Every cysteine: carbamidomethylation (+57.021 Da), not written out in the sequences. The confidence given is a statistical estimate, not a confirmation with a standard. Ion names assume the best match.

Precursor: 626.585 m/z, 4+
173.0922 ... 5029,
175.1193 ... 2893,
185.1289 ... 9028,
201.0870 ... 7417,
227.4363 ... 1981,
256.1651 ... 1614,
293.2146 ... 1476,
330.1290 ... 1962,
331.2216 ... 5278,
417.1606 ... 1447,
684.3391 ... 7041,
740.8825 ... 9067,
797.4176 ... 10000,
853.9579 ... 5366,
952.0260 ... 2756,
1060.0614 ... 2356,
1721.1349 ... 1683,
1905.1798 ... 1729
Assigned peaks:
y1 175.12
y2 331.22
y12++ 684.34
y13++ 740.88
y15++ 853.96
y17++ 952.03
y19++ 1060.06
b2 185.13
b3 256.17
int AE-CO 173.09
int AE 201.09
int AEE 330.13
int AEES 417.16
Sequences that fit:
1) ALAEESPVLLLDEVAAHLDADRR, probability 90%
Elemental formula: C108H179N31O37 | Matched intensity: 78% | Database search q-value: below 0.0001 | Species: Paracoccus denitrificans | Precursor neutral mass: 2502.311 Da | Order not shown by the fragments: A1-L2, E5-S6, P7-V8, D12-D21

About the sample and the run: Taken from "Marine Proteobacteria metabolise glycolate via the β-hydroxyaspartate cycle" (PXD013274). The sample is from Paracoccus denitrificans PD1222. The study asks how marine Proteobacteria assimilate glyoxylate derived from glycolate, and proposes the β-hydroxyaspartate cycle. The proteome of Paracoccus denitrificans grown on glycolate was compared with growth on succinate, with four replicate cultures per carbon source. Sample details: strain: PD1222; material: cells; time: mid-exponential phase; extract: SDS lysate, tryptic peptides (SP3). Peptides were produced with trypsin as the protease. Instrument of acquisition: Q Exactive.